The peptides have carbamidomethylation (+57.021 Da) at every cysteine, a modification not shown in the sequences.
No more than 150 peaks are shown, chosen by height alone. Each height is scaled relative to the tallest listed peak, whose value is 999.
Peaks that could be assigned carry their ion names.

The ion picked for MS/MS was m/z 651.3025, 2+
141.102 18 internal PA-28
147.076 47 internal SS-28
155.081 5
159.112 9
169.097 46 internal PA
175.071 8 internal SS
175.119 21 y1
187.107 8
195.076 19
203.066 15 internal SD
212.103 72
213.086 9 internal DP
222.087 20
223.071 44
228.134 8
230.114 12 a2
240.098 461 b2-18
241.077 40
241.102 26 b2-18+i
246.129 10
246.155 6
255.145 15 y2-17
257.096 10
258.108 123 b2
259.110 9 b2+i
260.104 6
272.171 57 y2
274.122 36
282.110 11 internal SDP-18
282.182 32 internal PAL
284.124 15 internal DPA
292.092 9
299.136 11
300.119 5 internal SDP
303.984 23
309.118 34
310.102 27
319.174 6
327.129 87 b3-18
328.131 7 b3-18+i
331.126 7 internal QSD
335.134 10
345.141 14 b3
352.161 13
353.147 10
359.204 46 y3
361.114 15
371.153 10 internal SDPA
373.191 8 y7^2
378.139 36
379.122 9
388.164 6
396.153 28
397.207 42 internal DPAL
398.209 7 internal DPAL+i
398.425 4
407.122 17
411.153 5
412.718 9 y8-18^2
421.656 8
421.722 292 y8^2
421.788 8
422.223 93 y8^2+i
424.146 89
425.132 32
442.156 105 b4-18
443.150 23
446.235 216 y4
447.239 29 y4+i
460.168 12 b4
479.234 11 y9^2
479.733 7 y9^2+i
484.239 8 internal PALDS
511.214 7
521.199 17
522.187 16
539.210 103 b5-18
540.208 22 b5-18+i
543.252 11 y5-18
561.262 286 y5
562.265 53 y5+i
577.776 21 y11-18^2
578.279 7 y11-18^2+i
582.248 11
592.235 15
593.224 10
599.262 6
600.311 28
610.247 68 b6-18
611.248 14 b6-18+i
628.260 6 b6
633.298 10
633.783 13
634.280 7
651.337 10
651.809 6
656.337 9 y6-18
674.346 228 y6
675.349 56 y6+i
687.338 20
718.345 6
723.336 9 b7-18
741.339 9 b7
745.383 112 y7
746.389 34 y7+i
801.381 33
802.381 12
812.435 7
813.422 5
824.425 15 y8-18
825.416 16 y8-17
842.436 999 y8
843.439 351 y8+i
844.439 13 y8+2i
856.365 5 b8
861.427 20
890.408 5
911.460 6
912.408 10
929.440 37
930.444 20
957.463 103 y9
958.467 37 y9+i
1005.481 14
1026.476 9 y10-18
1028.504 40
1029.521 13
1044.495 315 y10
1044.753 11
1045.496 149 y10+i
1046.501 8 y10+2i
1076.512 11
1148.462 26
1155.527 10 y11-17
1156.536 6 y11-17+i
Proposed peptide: EQSDPALDSSPR, confident
Modified residues: none
Molecular formula: C52H84N16O23
Precursor mass error: +0.7 ppm
Intensity explained: 81%
Backbone bonds with an ion: 10 of 11
Protein's organism: Bos taurus
Neutral mass: 1300.590 Da
Order not fixed by the main ion series: E1-Q2

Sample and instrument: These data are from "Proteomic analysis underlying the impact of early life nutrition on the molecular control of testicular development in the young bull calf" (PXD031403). Species of origin: Bos taurus. The sample: material: testes parenchyma. The protease used was trypsin. Which instrument and fragmentation? Q Exactive and HCD.